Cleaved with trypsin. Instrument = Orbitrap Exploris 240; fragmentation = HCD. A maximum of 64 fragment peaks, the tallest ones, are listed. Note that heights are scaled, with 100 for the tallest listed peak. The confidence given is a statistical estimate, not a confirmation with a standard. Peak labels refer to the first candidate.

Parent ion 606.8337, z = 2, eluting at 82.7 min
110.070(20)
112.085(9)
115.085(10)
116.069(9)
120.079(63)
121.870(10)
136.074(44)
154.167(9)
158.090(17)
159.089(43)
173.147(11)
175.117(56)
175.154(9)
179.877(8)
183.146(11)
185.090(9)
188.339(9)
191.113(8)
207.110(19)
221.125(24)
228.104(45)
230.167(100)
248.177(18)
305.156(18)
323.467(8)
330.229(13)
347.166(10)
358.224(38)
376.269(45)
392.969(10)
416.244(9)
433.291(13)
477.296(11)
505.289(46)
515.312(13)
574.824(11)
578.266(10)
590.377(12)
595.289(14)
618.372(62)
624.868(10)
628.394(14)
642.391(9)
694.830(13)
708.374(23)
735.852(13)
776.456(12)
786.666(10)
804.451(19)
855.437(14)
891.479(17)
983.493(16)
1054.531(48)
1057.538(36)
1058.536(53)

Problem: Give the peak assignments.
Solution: y1 +R 175.117 | y4 +WSF 595.289 | y5 +L 708.374 | y6 +F 855.437 | b1 +[TMT6plex]-Q 358.224 | b2 +F 505.289 | b3 +L 618.372 | b4 +W 804.451 | b5 +S 891.479 | y1-NH3 158.090 | y2-NH3 305.156 | y4-NH3 578.266 | a1 330.229 | a2 477.296 | a3 590.377 | a4 776.456 | immonium R-NH3 112.085 | immonium F 120.079 | immonium W 159.089 | tag ion 230.167

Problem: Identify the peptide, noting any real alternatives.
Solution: [TMT6plex]-QFLWSFR
Confidence: confident, 99%

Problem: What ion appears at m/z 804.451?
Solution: The signal at m/z 804.451 is annotated b4: the first 4 residues (QFLW), charge 1+.

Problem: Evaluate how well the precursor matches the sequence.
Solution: Calculation gives m/z 606.8400, hence an error of -10.4 ppm.